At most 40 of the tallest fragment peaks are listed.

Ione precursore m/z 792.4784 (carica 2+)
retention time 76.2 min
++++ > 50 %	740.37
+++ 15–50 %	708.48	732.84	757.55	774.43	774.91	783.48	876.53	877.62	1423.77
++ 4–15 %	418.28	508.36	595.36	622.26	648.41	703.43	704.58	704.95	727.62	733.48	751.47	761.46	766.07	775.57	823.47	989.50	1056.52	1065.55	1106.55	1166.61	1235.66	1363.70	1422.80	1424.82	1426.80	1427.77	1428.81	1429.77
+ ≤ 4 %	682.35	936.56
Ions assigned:
m/z 508.36: y2
m/z 595.36: y3
m/z 708.48: y4
m/z 823.47: y5
m/z 936.56: y6
m/z 1065.55: y7
m/z 1166.61: y8
m/z 418.28: b1
m/z 648.41: b3
m/z 761.46: b4
m/z 876.53: b5
m/z 989.50: b6
m/z 733.48: a4
m/z 783.48: precursor-18^2
Interpretation: (tmtpro)-LTEIDLSGK(tmtpro) (99%)
Mods: a TMTpro tag on the N-terminus and a TMTpro tag on K9 | Theoretical neutral mass: 1582.9427 Da | Bond coverage: 7 of 8 | Protein's organism: Streptomyces formicae | Order not fixed by the main ion series: G8-K9

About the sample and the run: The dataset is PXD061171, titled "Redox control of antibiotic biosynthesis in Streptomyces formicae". The sample material stems from Streptomyces formicae. Sample conditions: material: whole-cell biomass; medium: SFM agar; time: 5 days growth. Proteins were digested with trypsin. The instrument in this experiment was Orbitrap Eclipse; ions were fragmented by CID. Fragment m/z values are accurate only to about 0.5.